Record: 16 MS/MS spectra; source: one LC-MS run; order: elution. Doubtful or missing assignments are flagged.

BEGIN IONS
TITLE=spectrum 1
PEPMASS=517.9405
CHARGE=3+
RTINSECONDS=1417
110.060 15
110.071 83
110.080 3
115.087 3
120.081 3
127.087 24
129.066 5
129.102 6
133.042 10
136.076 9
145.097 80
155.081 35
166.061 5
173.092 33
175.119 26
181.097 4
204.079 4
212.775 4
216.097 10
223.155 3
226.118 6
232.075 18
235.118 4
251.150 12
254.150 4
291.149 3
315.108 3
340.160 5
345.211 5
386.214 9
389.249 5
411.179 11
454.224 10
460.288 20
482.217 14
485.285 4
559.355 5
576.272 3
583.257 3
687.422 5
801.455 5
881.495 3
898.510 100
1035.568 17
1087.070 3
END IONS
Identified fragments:
mz,ion
110.071,immonium H
133.042,immonium C(cam)
145.097,a2
155.081,b2-H2O
173.092,b2
175.119,y1
204.079,internal-AC[Carbamidomethyl]-CO
223.155,internal-IH-CO
226.118,b3-H2O
232.075,internal-AC[Carbamidomethyl]
235.118,internal-HP
251.150,internal-IH
340.160,internal-PNQ
389.249,y3
411.179,internal-C[Carbamidomethyl]IH
460.288,y4
482.217,internal-AC[Carbamidomethyl]IH
559.355,y5
801.455,y7
898.510,y8
1035.568,y9
Putative peptide: ATAC[Carbamidomethyl]IHPNQVATIR (99%)

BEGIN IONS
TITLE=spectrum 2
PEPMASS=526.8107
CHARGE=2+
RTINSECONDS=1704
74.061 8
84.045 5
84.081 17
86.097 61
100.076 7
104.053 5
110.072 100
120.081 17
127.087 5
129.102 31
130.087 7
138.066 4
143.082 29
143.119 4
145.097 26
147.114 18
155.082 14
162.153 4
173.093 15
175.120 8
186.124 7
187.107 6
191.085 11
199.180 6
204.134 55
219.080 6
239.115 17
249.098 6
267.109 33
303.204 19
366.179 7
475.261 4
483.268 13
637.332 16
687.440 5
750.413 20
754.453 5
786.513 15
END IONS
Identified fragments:
mz,ion
74.061,immonium T
84.045,immonium E-H2O
84.081,immonium K-NH3
86.097,immonium L/I
110.072,immonium H
129.102,y1-H2O
130.087,y1-NH3
147.114,y1
186.124,y2-H2O
187.107,y2-NH3
204.134,y2
239.115,a2
249.098,b2-H2O
267.109,b2
303.204,y3
366.179,b3
637.332,b6
687.440,y7
750.413,b7
786.513,y8
Putative peptide: HEVTIGLVGK (99%)

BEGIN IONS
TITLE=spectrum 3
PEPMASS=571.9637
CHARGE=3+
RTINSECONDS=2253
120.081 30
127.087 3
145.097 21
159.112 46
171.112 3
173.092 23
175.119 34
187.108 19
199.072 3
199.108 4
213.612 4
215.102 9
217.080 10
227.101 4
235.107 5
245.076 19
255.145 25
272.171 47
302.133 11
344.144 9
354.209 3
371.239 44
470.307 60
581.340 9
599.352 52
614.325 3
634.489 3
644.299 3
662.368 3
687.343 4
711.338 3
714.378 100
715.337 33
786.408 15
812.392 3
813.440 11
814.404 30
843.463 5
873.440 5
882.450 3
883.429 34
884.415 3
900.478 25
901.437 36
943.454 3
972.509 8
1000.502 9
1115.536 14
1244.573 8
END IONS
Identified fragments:
mz,ion
145.097,a2
159.112,internal-VS-CO
171.112,internal-AV
173.092,b2
175.119,y1
187.108,internal-VS
215.102,internal-VD
217.080,internal-DE-CO
245.076,internal-DE
255.145,y2-NH3
272.171,y2
302.133,internal-SVD
344.144,internal-VDE
354.209,y3-NH3
371.239,y3
470.307,y4
581.340,y5-H2O
599.352,y5
644.299,b6
687.343,a7
714.378,y6
715.337,b7
786.408,a8
813.440,y7
814.404,b8
873.440,a9
883.429,b9-H2O
884.415,b9-NH3
900.478,y8
901.437,b9
972.509,a10
1000.502,b10
1115.536,b11
1244.573,b12
Putative peptide: ATGEREAVSVDEVVPR (99%)

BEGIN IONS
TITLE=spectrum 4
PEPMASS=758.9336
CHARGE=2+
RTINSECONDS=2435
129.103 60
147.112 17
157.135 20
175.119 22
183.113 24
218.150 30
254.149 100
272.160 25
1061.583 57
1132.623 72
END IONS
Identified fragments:
mz,ion
129.103,y1-H2O
147.112,y1
183.113,b2-H2O
218.150,y2
254.149,b3-H2O
272.160,b3
1061.583,y10
1132.623,y11
Putative peptide: LSAIAESATLKVDAK (90%)

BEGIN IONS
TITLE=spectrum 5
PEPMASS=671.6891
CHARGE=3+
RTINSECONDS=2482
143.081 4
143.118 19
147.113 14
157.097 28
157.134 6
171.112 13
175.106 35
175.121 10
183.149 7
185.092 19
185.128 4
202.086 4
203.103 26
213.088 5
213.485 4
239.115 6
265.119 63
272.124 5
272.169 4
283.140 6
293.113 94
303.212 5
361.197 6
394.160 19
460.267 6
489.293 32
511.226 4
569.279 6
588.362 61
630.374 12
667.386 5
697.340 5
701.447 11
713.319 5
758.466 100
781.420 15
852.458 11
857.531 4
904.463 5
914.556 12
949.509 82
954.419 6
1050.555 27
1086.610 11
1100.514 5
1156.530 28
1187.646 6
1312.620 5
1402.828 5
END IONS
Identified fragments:
mz,ion
143.118,internal-GI-CO
147.113,y1
157.097,internal-GV
171.112,internal-GI
175.106,a2
185.092,b2-H2O
203.103,b2
239.115,internal-HT
272.124,b3-H2O
303.212,y2
489.293,y3
588.362,y4
701.447,y5
713.319,b7
758.466,y6
857.531,y7
914.556,y8
1086.610,y10
1156.530,b12
1187.646,y11
1312.620,b14
Putative peptide: TTSNAHTLTGDGVGIVWRK (99%)

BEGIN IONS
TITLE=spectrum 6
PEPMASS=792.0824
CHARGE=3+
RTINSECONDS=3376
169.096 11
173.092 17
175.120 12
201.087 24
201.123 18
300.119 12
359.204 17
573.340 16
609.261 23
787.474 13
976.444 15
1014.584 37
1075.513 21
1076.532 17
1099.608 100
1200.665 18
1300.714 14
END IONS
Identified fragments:
mz,ion
175.120,y1
201.123,a2
359.204,y3
573.340,y5
609.261,b5
787.474,y7
976.444,b9
1075.513,b10
1099.608,y10
1200.665,y11
Putative peptide: EVHDQPVNGVVTPSQTLTLSPR (90%)

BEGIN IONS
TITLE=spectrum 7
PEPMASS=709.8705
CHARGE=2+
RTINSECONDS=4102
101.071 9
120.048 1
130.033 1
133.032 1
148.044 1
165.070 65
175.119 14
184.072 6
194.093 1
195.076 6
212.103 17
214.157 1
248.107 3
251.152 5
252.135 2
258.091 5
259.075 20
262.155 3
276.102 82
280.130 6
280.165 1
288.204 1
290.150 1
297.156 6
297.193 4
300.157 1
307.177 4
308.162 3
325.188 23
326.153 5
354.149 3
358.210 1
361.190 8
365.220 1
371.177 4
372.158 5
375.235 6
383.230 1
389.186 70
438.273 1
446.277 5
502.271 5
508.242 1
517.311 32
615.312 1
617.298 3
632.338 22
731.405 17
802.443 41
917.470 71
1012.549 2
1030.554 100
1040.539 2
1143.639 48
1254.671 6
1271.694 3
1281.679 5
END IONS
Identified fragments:
mz,ion
101.071,immonium Q
120.048,a1
175.119,y1
212.103,b2-CH4SO
248.107,a2
258.091,b2-H2O
259.075,b2-NH3
276.102,b2
288.204,y2
300.157,internal-LDA
308.162,y6-NH3^2
325.188,b3-CH4SO
358.210,y3-NH3
361.190,a3
371.177,b3-H2O
372.158,b3-NH3
375.235,y3
389.186,b3
438.273,b4-CH4SO
446.277,y4
502.271,b4
517.311,y5
615.312,y6-NH3
617.298,b5
632.338,y6
731.405,y7
802.443,y8
917.470,y9
1012.549,y10-H2O
1030.554,y10
1143.639,y11
1254.671,y12-NH3
1271.694,y12
Putative peptide: M[Oxidation]QILDAVDAASLR (99%)

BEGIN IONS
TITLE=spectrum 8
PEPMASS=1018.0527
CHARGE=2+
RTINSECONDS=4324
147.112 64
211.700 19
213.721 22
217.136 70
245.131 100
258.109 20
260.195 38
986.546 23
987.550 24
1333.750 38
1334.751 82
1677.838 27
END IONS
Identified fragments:
mz,ion
147.112,y1
217.136,a2
245.131,b2
258.109,internal-EQ
260.195,y2
986.546,y9
987.550,y9 isotope
1333.750,y12
Putative peptide: MLLEQSPHLGVENVEVLK (90%)

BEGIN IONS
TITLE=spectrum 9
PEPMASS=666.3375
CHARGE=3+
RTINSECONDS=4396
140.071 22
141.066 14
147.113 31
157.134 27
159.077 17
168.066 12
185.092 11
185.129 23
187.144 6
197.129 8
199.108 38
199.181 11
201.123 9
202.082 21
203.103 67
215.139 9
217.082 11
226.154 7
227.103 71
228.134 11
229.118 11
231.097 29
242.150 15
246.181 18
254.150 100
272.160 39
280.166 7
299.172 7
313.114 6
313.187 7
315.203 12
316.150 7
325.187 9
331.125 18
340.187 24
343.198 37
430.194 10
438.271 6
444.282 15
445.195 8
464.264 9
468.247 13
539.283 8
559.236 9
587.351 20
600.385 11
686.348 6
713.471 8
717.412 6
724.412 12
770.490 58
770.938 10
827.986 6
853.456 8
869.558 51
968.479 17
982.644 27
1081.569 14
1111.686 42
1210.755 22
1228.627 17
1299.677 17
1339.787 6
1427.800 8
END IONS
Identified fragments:
mz,ion
147.113,y1
203.103,a2
228.134,internal-AGV
231.097,b2
246.181,y2
313.187,internal-LQA
340.187,internal-PEL
468.247,internal-PELQ
539.283,internal-PELQA
587.351,y7
686.348,internal-PELQAF
724.412,y8
853.456,y9
968.479,y10
1081.569,y11
1228.627,y12
1299.677,y13
Putative peptide: TEPELQAFLDEHGGAGVVK (99%)
Likely co-fragmented peptide: GTLAINSEVEIVGLRPTVK, 3+, precursor 666.05. Ions: b2 159.077, b3 272.160, b4 343.198, y4 444.282, y5 600.385, y6 713.471, y7 770.490, y8 869.558, y9 982.644, y10 1111.686, y11 1210.755, y12 1339.787

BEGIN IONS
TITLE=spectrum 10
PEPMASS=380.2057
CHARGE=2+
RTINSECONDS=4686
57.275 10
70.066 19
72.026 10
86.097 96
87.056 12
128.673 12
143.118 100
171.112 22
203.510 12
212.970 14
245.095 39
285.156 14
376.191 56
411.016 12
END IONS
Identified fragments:
mz,ion
70.066,immonium P
86.097,immonium L/I
87.056,immonium N
143.118,a2
171.112,b2
245.095,internal-PM[Oxidation]
285.156,b3
376.191,y3
Putative peptide: GLNVPM[Oxidation]L (90%)

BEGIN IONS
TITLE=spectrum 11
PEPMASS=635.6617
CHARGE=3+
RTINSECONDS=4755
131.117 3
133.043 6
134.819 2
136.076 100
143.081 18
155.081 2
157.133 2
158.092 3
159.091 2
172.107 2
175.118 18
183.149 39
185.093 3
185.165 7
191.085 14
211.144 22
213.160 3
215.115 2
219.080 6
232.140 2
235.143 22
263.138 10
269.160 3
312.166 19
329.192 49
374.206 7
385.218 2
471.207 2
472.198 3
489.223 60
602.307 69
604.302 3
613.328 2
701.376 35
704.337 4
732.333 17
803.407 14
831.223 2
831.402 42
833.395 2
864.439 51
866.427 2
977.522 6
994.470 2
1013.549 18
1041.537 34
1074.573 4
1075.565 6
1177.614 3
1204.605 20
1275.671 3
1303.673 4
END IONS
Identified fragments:
mz,ion
133.043,immonium C(cam)
136.076,immonium Y
155.081,internal-PG
158.092,y1-NH3
175.118,y1
183.149,internal-PI-CO
185.165,internal-VL-CO
191.085,a2
211.144,internal-PI
213.160,internal-VL
215.115,y2-NH3
219.080,b2
232.140,y2
235.143,internal-YV-CO
263.138,internal-YV
312.166,y3-NH3
329.192,y3
374.206,internal-PIY
385.218,internal-LDR
472.198,y4-NH3
489.223,y4
602.307,y5
701.376,y6
704.337,a6
732.333,b6
803.407,a7
831.402,b7
864.439,y7
977.522,y8
1013.549,a9
1041.537,b9
1074.573,y9
1204.605,b10
1275.671,a11
1303.673,b11
Putative peptide: SMLDREVPIYVLC[Carbamidomethyl]PGR (99%)

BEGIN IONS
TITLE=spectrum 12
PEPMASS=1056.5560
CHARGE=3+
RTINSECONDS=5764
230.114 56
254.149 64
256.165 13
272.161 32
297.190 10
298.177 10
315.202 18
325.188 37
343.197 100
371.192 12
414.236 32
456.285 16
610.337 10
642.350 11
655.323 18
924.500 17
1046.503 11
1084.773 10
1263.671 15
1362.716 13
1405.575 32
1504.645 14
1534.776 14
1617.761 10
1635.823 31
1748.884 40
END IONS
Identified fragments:
mz,ion
230.114,internal-TQ
254.149,b3-H2O
256.165,internal-AAL
272.161,b3
315.202,a4
325.188,b4-H2O
343.197,b4
371.192,internal-ALAD
456.285,b5
610.337,internal-PLNWV
642.350,b7
655.323,y6
924.500,y9
1263.671,y24^2
1362.716,y13
1534.776,y15
1635.823,y16
1748.884,y17
Putative peptide: ISAALADPAPLNWVITGDSITHGLVHTQGGR (90%)

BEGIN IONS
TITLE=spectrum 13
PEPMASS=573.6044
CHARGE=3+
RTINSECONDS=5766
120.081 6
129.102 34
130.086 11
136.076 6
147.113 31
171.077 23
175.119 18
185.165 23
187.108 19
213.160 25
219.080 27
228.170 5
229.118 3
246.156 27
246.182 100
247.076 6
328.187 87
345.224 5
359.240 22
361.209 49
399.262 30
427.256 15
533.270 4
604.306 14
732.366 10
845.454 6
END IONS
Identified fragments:
mz,ion
175.119,y1
219.080,a2
246.156,y2
247.076,b2
533.270,y5
604.306,y6
732.366,y7
845.454,y8
Putative peptide: DMADLEAQLQAATDAR (90%)

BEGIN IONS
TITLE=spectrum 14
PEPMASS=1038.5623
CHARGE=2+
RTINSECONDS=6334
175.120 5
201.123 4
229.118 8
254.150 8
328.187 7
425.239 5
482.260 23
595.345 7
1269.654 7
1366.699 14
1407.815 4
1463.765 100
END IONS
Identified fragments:
mz,ion
175.120,y1
201.123,a2
229.118,b2
328.187,b3
482.260,b5-H2O
595.345,b6-H2O
1269.654,y12
1366.699,y13
1463.765,y14
Putative peptide: DIVATLPPPASPAWEVLGSR (90%)

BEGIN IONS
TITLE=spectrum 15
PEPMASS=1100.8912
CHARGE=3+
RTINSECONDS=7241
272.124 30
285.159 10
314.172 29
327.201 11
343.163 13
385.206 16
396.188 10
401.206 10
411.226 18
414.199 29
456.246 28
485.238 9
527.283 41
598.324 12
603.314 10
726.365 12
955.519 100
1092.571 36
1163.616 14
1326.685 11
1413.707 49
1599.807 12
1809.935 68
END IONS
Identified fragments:
mz,ion
272.124,internal-AEA
314.172,b3
343.163,internal-AEAA
385.206,b4
401.206,internal-ASEL
456.246,b5
527.283,b6
598.324,b7
603.314,y5
726.365,b8
955.519,y9
1092.571,y10
1163.616,y11
1326.685,y12
1413.707,y13
1599.807,y14
1809.935,y16
Putative peptide: LAEAAAAQASELAFFPLWSYAHPAAIELADR (90%)

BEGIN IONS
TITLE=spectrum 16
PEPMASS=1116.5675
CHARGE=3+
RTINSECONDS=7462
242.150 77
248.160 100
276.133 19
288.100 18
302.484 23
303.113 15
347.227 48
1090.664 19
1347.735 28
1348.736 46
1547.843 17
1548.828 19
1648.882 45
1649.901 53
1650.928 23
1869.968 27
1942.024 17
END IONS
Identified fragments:
mz,ion
242.150,b3
248.160,y2
276.133,internal-FAG
347.227,y3
1347.735,y12
1547.843,y14
1648.882,y15
Putative peptide: ALGM[Oxidation]TSEEILAEFAGYTSIEETLAKDTIVTK (60%); or anything else (40%)

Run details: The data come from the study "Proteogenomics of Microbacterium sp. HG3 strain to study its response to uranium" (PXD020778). organism=Microbacterium sp. Sample details: strain: HG3. Proteolysis: trypsin. MS instrument: Q Exactive HF.